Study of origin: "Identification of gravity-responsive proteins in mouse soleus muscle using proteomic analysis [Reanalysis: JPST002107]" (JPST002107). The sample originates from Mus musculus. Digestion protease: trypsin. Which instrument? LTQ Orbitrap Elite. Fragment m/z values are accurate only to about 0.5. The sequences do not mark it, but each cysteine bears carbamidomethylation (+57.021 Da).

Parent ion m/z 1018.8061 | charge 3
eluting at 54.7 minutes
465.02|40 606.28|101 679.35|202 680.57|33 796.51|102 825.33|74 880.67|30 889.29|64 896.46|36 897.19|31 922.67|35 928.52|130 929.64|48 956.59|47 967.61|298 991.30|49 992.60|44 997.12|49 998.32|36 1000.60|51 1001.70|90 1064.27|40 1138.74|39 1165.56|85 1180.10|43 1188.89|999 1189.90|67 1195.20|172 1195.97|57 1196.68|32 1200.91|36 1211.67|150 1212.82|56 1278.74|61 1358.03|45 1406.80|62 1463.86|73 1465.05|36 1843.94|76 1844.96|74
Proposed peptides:
1. GLP(+15.99)GPP(+15.99)GAP(+15.99)GPQGFQGPPGEPGEPGGSGPMGP(+15.99)R, probability 0.20
2. GLP(+15.99)GPP(+15.99)GAPGP(+15.99)QGFQGPPGEPGEP(+15.99)GGSGPMGPR, probability 0.10
The site of the modification is ambiguous.
Measured neutral mass: 3053.396 Da
Matched peaks for the first candidate: 928.52 (y10); 465.02 (y10²⁺); 1211.67 (y13); 606.28 (y13²⁺); 796.51 (y17²⁺); 889.29 (y19²⁺); 1188.89 (y25²⁺); 679.35 (b8); 1278.74 (b14); 1406.80 (b15); 1463.86 (b16); 1843.94 (b20); 922.67 (b20²⁺); 1064.27 (b23²⁺); 929.64 (y10 iso1); 1212.82 (y13 iso1); 1465.05 (b16 iso1); 1844.96 (b20 iso1)